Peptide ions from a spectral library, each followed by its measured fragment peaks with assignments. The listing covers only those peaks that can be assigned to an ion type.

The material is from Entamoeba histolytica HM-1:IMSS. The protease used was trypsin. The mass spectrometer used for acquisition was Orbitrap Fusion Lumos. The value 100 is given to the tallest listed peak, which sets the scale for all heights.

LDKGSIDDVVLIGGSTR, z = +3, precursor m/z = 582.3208
158.092 <2> (y1-17)
171.113 <1> (int. IG)
175.119 <7> (y1)
185.165 <6> (int. VL-28)
199.180 <7> (int. LI-28)
201.124 <1> (a2)
213.160 <3> (int. VL)
227.176 <3> (int. LI)
231.061 <1> (int. DD)
259.140 <3> (y2-17)
295.667 <3> (y6(2+))
330.130 <2> (int. DDV)
346.172 <2> (y3-17)
363.199 <2> (y3)
420.220 <16> (y4)
422.706 <7> (b8(2+))
459.233 <2> (y5-18)
460.215 <4> (y5-17)
472.241 <3> (b9(2+))
477.242 <100> (y5)
501.267 <4> (b5)
572.315 <2> (y6-18)
573.298 <1> (y6-17)
586.357 <1> (a6)
590.325 <62> (y6)
596.341 <3> (b6-18)
614.352 <3> (b6)
703.409 <43> (y7)
729.378 <3> (b7)
802.477 <13> (y8)
826.390 <3> (b8-18)
844.403 <27> (b8)
915.478 <2> (a9)
925.460 <7> (b9-18)
943.472 <33> (b9)
1024.531 <3> (b10-18)
1042.541 <24> (b10)
1137.618 <1> (b11-18)
1155.625 <8> (b11)
Confidence in the match: very strong

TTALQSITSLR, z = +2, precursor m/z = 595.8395
145.097 <3> (int. TA-28)
157.133 <19> (int. AL-28)
173.092 <5> (int. TA)
175.108 <29> (a2)
175.119 <17> (y1)
185.092 <50> (b2-18)
185.128 <9> (int. AL)
197.129 <2> (int. IT-18)
203.103 <22> (b2)
215.139 <3> (int. IT)
242.150 <7> (int. LQ)
256.129 <71> (b3-18)
274.140 <27> (b3)
288.203 <3> (y2)
313.187 <3> (int. ALQ)
358.208 <3> (y3-17)
359.229 <5> (a4)
369.210 <8> (b4-18)
375.235 <10> (y3)
387.224 <6> (b4)
393.727 <7> (y7-18(2+))
476.283 <25> (y4)
589.366 <18> (y5)
658.386 <3> (y6-18)
659.372 <6> (y6-17)
676.398 <91> (y6)
786.446 <8> (y7-18)
787.432 <17> (y7-17)
804.456 <100> (y7)
899.529 <2> (y8-18)
900.514 <3> (y8-17)
917.540 <48> (y8)
970.570 <3> (y9-18)
971.554 <5> (y9-17)
988.577 <59> (y9)
1089.624 <3> (y10)
Confidence in the match: very strong

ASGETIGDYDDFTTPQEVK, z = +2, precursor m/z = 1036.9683
159.076 <5> (b2)
187.071 <10> (int. GE)
187.144 <11> (int. TI-28)
198.087 <8> (b3-18)
213.087 <4> (int. ET-18)
215.139 <6> (int. TI)
216.098 <3> (b3)
226.119 <6> (int. PQ)
231.098 <4> (int. ET)
246.181 <5> (y2)
270.108 <9> (int. GET-18)
274.103 <10> (int. SGE)
288.119 <11> (int. GET)
317.145 <6> (a4)
327.130 <6> (b4-18)
345.140 <10> (b4)
355.161 <15> (int. PQE)
357.213 <5> (y3-18)
375.151 <6> (int. SGET)
375.224 <5> (y3)
428.177 <21> (b5-18)
446.188 <14> (b5)
454.229 <12> (int. PQEV)
531.277 <7> (a6)
541.261 <12> (b6-18)
559.272 <5> (b6)
582.325 <3> (y5-18)
600.335 <100> (y5)
701.382 <19> (y6)
802.430 <13> (y7)
949.499 <12> (y8)
1064.525 <12> (y9)
1179.552 <16> (y10)
1342.618 <16> (y11)
1457.639 <9> (y12)
1458.647 <9> (y12 M+1)
1496.652 <5> (y13-18)
1514.664 <61> (y13)
1627.747 <13> (y14)
1728.791 <5> (y15)
1729.796 <6> (y15 M+1)
Confidence in the match: very strong

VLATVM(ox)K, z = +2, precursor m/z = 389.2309
84.081 <88> (K-17 immonium)
86.096 <100> (L/I immonium)
129.102 <48> (y1-18)
130.086 <24> (y1-17)
147.113 <39> (y1)
185.165 <50> (a2)
213.160 <15> (b2)
230.150 <8> (y2-64)
294.148 <19> (y2)
393.218 <7> (y3)
430.266 <6> (y4-64)
494.264 <7> (y4)
501.303 <28> (y5-64)
547.293 <6> (y5-18)
565.301 <29> (y5)
614.383 <7> (y6-64)
631.342 <9> (b6)
678.384 <13> (y6)
Confidence in the match: very strong

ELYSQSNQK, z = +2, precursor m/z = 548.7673
129.102 <8> (y1-18)
130.086 <3> (y1-17)
136.076 <100> (Y immonium)
147.112 <5> (y1)
215.139 <49> (a2)
216.097 <6> (int. SQ)
223.107 <8> (int. YS-28)
225.122 <6> (b2-18)
243.108 <3> (int. NQ)
243.134 <14> (b2)
251.102 <4> (int. YS)
258.144 <6> (y2-17)
275.170 <5> (y2)
330.139 <4> (int. QSN)
388.185 <2> (b3-18)
389.215 <7> (y3)
418.696 <2> (y7-18(2+))
459.217 <5> (y4-17)
475.215 <3> (b4-18)
476.247 <21> (y4)
586.290 <3> (y5-18)
587.279 <9> (y5-17)
604.304 <8> (y5)
673.319 <2> (y6-18)
674.309 <5> (y6-17)
691.337 <40> (y6)
836.386 <2> (y7-18)
837.374 <4> (y7-17)
854.399 <27> (y7)
Confidence in the match: very strong

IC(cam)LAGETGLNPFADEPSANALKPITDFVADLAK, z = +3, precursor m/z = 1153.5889
246.127 <16> (a2)
274.122 <61> (b2)
331.235 <16> (y3)
345.159 <17> (int. C(cam)LA)
386.201 <6> (int. TGLN)
387.206 <31> (b3)
430.251 <6> (a4)
431.194 <11> (int. PFAD)
458.246 <8> (b4)
517.297 <17> (y5)
560.236 <8> (int. PFADE)
763.435 <14> (y7)
802.372 <12> (b8)
936.017 <21> (y18(2+))
979.508 <9> (y9)
1000.539 <10> (y19(2+))
1058.046 <8> (y20(2+))
1058.554 <12> (y20(2+) M+1)
1093.572 <13> (y21(2+))
1189.646 <60> (y11)
1207.128 <12> (y23-17(2+))
1215.638 <40> (y23(2+))
1216.133 <100> (y23(2+) M+1)
1264.146 <8> (y24-17(2+))
1272.657 <17> (y24(2+))
1317.744 <11> (y12)
1318.745 <13> (y12 M+1)
1329.184 <8> (y25(2+))
1357.692 <9> (y26(2+))
1358.202 <21> (y26(2+) M+1)
1501.267 <10> (y29(2+))
1871.024 <20> (y18)
1872.038 <28> (y18 M+1)
2000.049 <8> (y19)
Confidence in the match: very strong